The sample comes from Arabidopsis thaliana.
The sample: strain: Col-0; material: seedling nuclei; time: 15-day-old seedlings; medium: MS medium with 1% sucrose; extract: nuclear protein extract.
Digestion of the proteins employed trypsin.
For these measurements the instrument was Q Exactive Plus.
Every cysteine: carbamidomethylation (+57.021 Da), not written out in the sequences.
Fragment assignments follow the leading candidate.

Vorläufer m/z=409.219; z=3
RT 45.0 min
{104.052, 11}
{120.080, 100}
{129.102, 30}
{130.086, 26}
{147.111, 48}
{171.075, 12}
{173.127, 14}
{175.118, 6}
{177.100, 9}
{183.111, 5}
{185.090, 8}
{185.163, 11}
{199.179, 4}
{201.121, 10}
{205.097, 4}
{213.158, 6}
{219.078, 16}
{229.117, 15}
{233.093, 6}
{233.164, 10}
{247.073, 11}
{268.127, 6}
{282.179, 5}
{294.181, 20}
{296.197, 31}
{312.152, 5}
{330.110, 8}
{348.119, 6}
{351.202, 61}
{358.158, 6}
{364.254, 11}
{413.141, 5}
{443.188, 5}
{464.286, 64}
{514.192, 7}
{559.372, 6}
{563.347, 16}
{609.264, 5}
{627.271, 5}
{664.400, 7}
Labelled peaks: 104.052: immonium M, 120.080: immonium F, 129.102: y1-18, 130.086: y1-17, 147.111: y1, 177.100: internal GF-28, 185.163: internal VL-28, 201.121: a2, 205.097: internal GF, 213.158: internal VL, 219.078: internal DM-28, 229.117: b2, 233.093: internal MT, 247.073: internal DM, 282.179: y5^2, 294.181: y2, 330.110: internal DMT-18, 348.119: internal DMT, 351.202: y3, 443.188: b4-18, 464.286: y4, 563.347: y5, 664.400: y6
Best match: IDMTTTVLGFK - 99%
Modified residues: none | Elemental formula: C55H92N12O17S | Explained intensity: 77% | Bonds covered: 7 of 10 | Order not shown by the fragments: I1-D2, M3-T5